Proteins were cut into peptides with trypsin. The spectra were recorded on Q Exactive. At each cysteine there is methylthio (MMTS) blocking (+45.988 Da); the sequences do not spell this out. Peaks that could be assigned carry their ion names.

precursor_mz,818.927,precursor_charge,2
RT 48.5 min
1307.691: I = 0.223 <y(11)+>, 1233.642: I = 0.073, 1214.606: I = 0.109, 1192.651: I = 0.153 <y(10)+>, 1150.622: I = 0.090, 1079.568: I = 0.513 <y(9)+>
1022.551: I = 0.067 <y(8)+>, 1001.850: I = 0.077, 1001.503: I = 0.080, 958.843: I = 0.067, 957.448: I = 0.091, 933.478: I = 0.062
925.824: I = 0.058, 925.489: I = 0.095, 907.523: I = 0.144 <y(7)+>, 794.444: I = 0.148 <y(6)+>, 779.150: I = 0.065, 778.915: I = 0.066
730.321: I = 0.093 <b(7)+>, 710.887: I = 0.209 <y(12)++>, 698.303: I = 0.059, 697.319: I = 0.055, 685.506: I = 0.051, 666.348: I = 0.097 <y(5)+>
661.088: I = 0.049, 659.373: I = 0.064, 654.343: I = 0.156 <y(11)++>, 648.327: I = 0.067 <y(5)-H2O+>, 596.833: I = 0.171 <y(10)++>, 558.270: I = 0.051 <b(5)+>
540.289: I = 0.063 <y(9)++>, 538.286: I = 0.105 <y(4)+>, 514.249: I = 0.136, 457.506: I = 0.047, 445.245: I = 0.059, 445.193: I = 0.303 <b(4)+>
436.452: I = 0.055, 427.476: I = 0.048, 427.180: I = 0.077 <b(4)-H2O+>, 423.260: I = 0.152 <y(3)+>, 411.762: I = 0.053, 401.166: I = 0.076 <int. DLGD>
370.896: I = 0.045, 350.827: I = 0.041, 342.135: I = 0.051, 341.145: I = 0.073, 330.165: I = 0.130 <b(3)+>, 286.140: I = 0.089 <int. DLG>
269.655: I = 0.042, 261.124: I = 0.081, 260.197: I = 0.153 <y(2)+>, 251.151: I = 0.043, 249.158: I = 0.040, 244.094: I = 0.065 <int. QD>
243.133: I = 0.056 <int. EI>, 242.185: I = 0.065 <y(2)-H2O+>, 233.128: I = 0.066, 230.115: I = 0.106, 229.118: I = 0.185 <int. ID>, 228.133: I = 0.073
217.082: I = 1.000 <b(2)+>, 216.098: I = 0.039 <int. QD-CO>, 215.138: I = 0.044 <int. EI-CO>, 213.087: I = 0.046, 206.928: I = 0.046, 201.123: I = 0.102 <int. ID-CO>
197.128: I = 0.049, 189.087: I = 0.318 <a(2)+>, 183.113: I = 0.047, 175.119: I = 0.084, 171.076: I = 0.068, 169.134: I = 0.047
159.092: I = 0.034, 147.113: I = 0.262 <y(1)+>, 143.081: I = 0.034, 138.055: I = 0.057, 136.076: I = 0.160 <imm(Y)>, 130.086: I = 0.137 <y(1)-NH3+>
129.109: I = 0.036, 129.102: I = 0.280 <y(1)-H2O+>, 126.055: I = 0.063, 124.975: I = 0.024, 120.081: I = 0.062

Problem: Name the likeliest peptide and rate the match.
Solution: SEIDLGDIKQDYLK, 99%

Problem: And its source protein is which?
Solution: Annexin (LOC103505600, A0A1S3CUN8), residues 296 to 309; number of other genes with the same peptide: 2.

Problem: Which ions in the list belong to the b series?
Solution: b2, b3, b4, b5 and b7.

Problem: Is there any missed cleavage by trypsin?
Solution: 1, after K9.